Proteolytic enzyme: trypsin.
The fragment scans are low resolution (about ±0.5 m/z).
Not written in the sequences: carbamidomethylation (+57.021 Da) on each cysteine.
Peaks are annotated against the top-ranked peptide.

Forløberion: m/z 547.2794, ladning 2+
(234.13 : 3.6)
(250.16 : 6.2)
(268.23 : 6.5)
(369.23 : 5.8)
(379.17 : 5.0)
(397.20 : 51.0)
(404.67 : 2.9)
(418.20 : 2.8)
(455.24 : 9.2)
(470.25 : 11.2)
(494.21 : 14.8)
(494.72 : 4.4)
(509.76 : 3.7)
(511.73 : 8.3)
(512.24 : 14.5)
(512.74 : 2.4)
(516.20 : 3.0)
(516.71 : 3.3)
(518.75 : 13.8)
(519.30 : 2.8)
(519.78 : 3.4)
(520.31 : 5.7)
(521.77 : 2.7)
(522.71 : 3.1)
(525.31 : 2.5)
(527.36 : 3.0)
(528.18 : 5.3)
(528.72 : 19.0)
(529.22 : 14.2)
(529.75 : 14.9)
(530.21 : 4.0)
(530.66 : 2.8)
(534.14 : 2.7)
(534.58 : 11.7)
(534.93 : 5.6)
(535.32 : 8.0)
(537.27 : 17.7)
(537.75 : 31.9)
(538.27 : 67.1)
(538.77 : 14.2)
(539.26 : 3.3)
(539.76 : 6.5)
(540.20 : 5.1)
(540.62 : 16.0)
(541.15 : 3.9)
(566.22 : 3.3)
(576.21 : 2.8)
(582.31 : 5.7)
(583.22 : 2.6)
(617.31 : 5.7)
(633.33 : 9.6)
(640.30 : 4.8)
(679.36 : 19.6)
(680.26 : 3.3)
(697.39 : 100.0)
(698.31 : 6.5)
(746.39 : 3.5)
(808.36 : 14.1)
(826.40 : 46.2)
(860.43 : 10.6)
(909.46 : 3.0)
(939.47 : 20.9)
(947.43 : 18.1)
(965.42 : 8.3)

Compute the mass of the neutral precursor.
1092.544 Da, found by subtracting 1.00728 from the m/z and multiplying the difference by 2.

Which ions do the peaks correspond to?
mz,ion
234.13,y2+
250.16,b3-H2O+
268.23,b3+
369.23,a4+
397.20,y3+ or b4+
470.25,y8++
494.21,y4-H2O+
512.24,y4+
518.75,y9++
538.27,precursor-H2O++
582.31,b6+
583.22,b6+ iso1
640.30,y5+
679.36,b7-H2O+ or y6-H2O+
697.39,y6+
698.31,y6+ iso1
808.36,y7-H2O+
826.40,y7+
860.43,b8+
939.47,y8+
947.43,b9+

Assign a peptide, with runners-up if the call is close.
GPLEGKDYSK
Confidence: confident, 99%
Competing matches: -

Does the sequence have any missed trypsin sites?
The chain stayed uncut after K6, which makes 1.

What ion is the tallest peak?
The peak at m/z 697.39 is y6+: the last 6 residues (GKDYSK), charge 1+.